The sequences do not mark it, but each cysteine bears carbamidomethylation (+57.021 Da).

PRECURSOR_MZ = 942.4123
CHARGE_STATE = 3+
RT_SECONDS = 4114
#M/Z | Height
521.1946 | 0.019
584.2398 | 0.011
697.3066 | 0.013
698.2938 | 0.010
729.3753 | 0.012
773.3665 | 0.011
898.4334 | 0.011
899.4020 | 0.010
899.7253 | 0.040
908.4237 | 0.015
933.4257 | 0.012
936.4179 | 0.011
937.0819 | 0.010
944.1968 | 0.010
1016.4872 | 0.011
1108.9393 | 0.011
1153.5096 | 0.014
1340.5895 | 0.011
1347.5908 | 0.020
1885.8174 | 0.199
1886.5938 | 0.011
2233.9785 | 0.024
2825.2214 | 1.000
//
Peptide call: MPYEAMDRGDNIDDWFTGDGYTKK (uncertain, 60%)
Assignments:
b12++ 697.3066
y13++ 773.3665
p-H2O+++ 936.4179
y9 1016.4872
y23++ 1347.5908
y19 2233.9785
p 2825.2214

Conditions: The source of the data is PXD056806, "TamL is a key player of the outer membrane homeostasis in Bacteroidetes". Material from Flavobacterium johnsoniae was analysed. Sample conditions: medium: CYE medium. Protease: trypsin. Data were collected on timsTOF Pro.